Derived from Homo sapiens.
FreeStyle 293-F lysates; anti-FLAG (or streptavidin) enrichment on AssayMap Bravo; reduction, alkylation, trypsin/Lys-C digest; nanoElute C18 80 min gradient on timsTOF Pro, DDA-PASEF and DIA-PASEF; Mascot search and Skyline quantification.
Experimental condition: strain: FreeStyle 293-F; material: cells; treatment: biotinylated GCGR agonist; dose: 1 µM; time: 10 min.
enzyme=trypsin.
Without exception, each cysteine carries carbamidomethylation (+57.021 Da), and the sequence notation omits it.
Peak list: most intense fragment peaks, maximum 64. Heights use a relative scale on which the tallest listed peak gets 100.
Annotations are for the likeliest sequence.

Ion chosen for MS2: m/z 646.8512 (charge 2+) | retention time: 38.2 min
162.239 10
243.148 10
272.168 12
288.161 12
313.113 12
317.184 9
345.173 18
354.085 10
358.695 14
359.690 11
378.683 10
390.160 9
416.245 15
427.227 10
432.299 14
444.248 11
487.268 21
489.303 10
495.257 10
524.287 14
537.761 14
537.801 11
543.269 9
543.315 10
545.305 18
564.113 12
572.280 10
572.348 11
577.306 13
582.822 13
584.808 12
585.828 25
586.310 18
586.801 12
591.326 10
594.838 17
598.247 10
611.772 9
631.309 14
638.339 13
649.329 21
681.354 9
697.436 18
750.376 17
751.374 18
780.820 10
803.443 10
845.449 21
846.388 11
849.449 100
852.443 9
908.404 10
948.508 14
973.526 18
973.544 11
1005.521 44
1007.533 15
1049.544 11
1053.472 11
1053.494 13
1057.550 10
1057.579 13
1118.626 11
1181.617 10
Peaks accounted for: b4-NH3+ (427.227), b4+ (444.248), precursor-NH3++ (638.339), y6+ (849.449), b8+ (1005.521), y8+ (1049.544)
Ranked matches:
1. SRSLLMWMLR (prob. 80%)
2. anything else (prob. 20%)